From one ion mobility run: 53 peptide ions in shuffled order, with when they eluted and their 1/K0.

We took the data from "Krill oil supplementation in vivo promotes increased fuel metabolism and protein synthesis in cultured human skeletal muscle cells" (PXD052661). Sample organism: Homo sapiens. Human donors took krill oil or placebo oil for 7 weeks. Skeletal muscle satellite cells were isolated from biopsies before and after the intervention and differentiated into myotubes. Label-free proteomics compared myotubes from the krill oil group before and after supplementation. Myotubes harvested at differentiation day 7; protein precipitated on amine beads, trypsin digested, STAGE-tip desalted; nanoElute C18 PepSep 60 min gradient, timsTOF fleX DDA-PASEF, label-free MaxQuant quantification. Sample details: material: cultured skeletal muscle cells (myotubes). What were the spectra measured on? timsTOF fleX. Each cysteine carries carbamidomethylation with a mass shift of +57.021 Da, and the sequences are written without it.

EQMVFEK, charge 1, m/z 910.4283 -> 1/K0 1.221, RT 14.7 min
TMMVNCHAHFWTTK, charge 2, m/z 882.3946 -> 1/K0 0.999, RT 19.5 min
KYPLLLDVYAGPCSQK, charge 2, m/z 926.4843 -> 1/K0 1.037, RT 32.9 min
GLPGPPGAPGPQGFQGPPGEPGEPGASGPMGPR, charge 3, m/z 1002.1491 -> 1/K0 0.909, RT 33.5 min
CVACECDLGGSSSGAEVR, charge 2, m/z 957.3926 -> 1/K0 0.997, RT 15.8 min
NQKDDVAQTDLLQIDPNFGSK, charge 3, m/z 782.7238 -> 1/K0 0.862, RT 34.2 min
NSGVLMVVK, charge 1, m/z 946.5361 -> 1/K0 1.273, RT 21.9 min
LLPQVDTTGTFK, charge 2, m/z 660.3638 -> 1/K0 0.879, RT 27.8 min
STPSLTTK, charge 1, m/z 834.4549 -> 1/K0 1.211, RT 11.6 min
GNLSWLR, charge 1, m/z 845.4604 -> 1/K0 1.195, RT 23.9 min
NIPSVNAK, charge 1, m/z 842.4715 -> 1/K0 1.202, RT 11.1 min
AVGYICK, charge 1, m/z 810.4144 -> 1/K0 1.175, RT 10.8 min
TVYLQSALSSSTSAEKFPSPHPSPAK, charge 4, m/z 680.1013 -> 1/K0 0.872, RT 26.6 min
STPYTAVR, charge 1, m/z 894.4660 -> 1/K0 1.248, RT 10.1 min
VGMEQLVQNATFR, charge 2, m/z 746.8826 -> 1/K0 0.927, RT 33.7 min
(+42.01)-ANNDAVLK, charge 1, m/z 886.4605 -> 1/K0 1.243, RT 15.8 min
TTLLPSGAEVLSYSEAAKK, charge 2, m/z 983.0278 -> 1/K0 1.162, RT 31.9 min
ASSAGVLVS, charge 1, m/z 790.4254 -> 1/K0 1.179, RT 18.2 min
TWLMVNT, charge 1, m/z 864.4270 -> 1/K0 1.222, RT 37.5 min
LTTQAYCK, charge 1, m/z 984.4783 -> 1/K0 1.271, RT 8.7 min
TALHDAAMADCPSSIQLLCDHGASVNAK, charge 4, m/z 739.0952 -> 1/K0 0.894, RT 28.0 min
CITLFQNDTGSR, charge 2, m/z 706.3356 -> 1/K0 0.882, RT 25.3 min
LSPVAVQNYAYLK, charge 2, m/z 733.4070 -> 1/K0 0.931, RT 30.5 min
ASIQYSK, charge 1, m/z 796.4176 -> 1/K0 1.181, RT 7.9 min
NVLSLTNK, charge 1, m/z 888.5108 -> 1/K0 1.256, RT 17.7 min
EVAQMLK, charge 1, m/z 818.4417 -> 1/K0 1.194, RT 13.8 min
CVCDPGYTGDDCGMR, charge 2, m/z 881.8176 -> 1/K0 0.943, RT 15.1 min
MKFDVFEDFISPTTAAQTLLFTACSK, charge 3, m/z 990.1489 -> 1/K0 0.972, RT 59.8 min
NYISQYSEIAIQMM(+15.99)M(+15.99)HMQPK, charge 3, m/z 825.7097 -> 1/K0 0.972, RT 41.7 min
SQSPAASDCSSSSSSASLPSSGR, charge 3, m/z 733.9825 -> 1/K0 0.918, RT 12.0 min
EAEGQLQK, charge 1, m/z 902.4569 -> 1/K0 1.219, RT 2.5 min
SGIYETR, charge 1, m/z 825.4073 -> 1/K0 1.182, RT 8.9 min
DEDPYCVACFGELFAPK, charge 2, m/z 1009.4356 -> 1/K0 1.050, RT 52.0 min
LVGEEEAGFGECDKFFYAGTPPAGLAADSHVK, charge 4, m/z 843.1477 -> 1/K0 0.969, RT 35.5 min
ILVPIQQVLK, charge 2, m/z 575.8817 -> 1/K0 0.858, RT 38.4 min
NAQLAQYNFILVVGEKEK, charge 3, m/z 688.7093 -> 1/K0 0.883, RT 37.5 min
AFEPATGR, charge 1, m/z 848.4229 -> 1/K0 1.211, RT 9.8 min
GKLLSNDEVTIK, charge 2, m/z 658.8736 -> 1/K0 0.894, RT 17.7 min
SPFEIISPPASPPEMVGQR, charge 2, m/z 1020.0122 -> 1/K0 1.069, RT 41.0 min
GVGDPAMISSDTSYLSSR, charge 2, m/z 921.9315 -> 1/K0 1.035, RT 30.1 min
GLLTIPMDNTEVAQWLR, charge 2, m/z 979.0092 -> 1/K0 1.047, RT 55.3 min
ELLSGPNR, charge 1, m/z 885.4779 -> 1/K0 1.223, RT 12.9 min
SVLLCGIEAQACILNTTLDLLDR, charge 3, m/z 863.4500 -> 1/K0 0.907, RT 63.1 min
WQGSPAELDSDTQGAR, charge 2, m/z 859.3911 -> 1/K0 0.952, RT 19.5 min
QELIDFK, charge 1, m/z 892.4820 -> 1/K0 1.260, RT 24.3 min
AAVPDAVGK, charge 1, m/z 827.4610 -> 1/K0 1.206, RT 11.0 min
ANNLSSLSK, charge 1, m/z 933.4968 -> 1/K0 1.268, RT 10.4 min
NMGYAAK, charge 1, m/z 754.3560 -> 1/K0 1.141, RT 7.2 min
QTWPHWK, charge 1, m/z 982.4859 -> 1/K0 1.272, RT 16.1 min
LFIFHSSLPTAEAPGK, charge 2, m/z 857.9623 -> 1/K0 1.011, RT 32.0 min
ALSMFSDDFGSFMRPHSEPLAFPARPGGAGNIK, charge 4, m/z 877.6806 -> 1/K0 0.962, RT 43.2 min
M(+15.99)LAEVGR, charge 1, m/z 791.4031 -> 1/K0 1.164, RT 17.7 min
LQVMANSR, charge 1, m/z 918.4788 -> 1/K0 1.266, RT 11.4 min